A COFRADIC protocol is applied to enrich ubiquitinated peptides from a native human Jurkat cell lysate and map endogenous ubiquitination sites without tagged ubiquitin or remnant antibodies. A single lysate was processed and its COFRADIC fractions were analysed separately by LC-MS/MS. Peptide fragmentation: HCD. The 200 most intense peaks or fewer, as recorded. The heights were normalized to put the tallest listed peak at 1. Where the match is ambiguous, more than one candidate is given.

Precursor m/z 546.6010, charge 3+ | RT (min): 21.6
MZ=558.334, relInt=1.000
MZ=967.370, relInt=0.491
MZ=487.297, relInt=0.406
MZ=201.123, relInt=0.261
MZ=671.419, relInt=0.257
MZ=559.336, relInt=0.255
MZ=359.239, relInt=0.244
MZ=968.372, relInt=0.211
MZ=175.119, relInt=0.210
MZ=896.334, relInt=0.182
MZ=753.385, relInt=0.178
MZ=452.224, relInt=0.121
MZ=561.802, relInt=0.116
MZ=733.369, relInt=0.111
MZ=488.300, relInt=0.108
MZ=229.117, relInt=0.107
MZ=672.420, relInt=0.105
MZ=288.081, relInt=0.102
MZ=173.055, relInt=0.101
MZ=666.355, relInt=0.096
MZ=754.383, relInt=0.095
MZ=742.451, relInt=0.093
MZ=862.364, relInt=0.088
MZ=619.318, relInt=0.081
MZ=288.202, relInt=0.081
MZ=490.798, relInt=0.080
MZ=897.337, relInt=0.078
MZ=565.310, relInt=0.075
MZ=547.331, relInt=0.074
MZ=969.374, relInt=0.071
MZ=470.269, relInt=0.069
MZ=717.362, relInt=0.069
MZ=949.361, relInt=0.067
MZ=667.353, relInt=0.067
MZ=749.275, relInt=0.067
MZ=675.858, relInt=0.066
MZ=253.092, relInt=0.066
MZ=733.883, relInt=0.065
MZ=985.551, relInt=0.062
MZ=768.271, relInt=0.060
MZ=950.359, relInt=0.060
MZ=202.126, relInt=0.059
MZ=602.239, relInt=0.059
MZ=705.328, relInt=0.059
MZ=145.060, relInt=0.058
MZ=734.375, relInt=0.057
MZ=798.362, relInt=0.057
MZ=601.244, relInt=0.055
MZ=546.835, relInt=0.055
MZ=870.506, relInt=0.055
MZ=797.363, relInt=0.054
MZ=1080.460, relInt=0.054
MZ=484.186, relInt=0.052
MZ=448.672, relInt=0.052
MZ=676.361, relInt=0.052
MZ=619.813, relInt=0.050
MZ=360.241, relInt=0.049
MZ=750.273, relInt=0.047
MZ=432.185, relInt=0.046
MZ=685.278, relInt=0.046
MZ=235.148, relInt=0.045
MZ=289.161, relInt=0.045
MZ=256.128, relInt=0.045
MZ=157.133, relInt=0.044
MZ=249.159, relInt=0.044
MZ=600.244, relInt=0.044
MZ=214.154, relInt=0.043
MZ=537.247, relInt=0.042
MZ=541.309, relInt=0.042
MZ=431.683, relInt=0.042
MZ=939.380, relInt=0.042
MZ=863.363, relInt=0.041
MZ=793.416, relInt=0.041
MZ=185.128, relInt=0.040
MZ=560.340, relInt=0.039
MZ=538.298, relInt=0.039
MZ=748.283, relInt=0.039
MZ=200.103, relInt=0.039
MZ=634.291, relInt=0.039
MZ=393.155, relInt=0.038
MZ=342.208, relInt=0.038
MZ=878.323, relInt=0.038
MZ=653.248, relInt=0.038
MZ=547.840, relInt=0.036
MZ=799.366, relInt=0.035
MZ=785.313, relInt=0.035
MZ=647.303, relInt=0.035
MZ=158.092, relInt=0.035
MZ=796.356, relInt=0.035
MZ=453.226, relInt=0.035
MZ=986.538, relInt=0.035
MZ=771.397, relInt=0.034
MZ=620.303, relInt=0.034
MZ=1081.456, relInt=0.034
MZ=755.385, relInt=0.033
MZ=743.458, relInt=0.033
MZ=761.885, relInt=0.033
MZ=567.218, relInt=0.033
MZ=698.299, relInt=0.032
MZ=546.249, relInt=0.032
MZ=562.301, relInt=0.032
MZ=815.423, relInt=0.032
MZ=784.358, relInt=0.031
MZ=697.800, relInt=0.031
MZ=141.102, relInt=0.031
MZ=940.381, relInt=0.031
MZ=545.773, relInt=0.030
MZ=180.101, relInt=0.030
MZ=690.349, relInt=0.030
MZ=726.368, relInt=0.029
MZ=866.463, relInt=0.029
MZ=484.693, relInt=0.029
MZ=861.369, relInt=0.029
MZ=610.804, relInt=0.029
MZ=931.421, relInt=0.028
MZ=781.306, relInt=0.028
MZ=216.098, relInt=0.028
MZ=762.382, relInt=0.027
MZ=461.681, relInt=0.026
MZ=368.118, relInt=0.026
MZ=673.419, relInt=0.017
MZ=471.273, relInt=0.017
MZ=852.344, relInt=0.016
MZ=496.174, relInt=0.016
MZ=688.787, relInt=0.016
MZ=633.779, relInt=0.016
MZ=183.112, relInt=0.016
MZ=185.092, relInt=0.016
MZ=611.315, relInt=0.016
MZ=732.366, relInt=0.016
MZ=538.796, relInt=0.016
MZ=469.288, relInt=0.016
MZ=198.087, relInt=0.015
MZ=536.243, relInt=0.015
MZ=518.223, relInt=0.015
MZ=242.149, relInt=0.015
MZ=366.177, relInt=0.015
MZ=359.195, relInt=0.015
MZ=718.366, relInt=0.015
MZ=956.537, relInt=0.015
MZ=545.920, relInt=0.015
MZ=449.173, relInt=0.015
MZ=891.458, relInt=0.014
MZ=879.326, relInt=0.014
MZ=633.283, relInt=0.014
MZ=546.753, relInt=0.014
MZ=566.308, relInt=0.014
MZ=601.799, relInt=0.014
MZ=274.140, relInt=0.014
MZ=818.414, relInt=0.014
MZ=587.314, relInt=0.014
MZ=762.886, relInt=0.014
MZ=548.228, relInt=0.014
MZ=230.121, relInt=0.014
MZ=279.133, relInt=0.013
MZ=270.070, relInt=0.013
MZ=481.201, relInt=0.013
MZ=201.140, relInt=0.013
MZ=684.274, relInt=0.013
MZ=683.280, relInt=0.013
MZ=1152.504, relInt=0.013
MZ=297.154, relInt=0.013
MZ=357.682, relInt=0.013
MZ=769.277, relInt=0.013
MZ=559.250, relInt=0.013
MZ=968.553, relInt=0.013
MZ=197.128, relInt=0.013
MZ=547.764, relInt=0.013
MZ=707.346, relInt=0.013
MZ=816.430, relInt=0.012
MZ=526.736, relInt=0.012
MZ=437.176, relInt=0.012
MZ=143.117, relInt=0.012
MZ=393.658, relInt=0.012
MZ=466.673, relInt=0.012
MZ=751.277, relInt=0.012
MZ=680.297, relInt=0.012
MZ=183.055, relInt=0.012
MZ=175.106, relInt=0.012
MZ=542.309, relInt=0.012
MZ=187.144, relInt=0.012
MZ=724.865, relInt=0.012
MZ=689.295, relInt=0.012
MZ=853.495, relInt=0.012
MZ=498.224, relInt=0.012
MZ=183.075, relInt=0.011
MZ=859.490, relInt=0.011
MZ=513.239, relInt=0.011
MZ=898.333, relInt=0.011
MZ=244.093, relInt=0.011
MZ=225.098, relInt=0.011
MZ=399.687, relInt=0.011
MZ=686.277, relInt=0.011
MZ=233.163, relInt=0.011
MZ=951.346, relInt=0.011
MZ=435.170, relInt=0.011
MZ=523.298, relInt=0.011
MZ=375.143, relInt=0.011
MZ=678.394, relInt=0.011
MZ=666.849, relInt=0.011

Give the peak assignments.
175.119 -> y1 +R; 288.202 -> y2 +I; 359.239 -> y3 +A; 487.297 -> y4 +Q; 558.334 -> y5 +A; 671.419 -> y6 +L; 742.451 -> y7 +A; 870.506 -> y8 +Q; 985.551 -> y9 +D; 561.802 -> y10 2+ +H; 619.318 -> y11 2+ +D; 675.858 -> y12 2+ +I; 733.369 -> y13 2+ +D; 761.885 -> y14 2+ +G; 173.055 -> b2 +DG; 288.081 -> b3 +D; 653.248 -> b6 +IDH; 768.271 -> b7 +D; 896.334 -> b8 +Q; 448.672 -> b8 2+; 967.370 -> b9 +A; 484.186 -> b9 2+; 1080.460 -> b10 +L; 158.092 -> y1-NH3; 342.208 -> y3-NH3; 469.288 -> y4-H2O; 470.269 -> y4-NH3; 541.309 -> y5-NH3; 853.495 -> y8-NH3; 610.804 -> y11-NH3 2+; 724.865 -> y13-NH3 2+; 270.070 -> b3-H2O; 878.323 -> b8-H2O; 949.361 -> b9-H2O; 145.060 -> a2; 939.380 -> a9; 157.133 -> internal AL-CO; 185.128 -> internal AL; 200.103 -> internal QA; 201.123 -> internal DI-CO; 216.098 -> internal DQ-CO; 225.098 -> internal DH-CO; 229.117 -> internal DI; 244.093 -> internal DQ; 253.092 -> internal DH; 366.177 -> internal IDH; 368.118 -> internal DHD; 481.201 -> internal DIDH; 496.174 -> internal DHDQ; 202.126 -> internal DI-CO isotope; 230.121 -> internal DI isotope; 360.241 -> y3 isotope; 449.173 -> b8 2+ isotope; 471.273 -> y4-NH3 isotope; 488.300 -> y4 isotope; 542.309 -> y5-NH3 isotope; 559.336 -> y5 isotope; 560.340 -> y5 2nd isotope; 562.301 -> y10 2+ isotope; 672.420 -> y6 isotope; 673.419 -> y6 2nd isotope; 676.361 -> y12 2+ isotope; 743.458 -> y7 isotope; 762.382 -> y14 2+ isotope; 762.886 -> y14 2+ 2nd isotope; 769.277 -> b7 isotope; 879.326 -> b8-H2O isotope; 897.337 -> b8 isotope; 898.333 -> b8 2nd isotope; 940.381 -> a9 isotope; 950.359 -> b9-H2O isotope; 968.372 -> b9 isotope; 969.374 -> b9 2nd isotope; 1081.456 -> b10 isotope

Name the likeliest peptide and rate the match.
DGDIDHDQALAQAIR (0.99)

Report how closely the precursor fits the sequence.
A theoretical m/z of 546.6008 puts the error at +0.4 ppm.

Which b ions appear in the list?
b2, b3, b6, b7, b8, b9 and b10.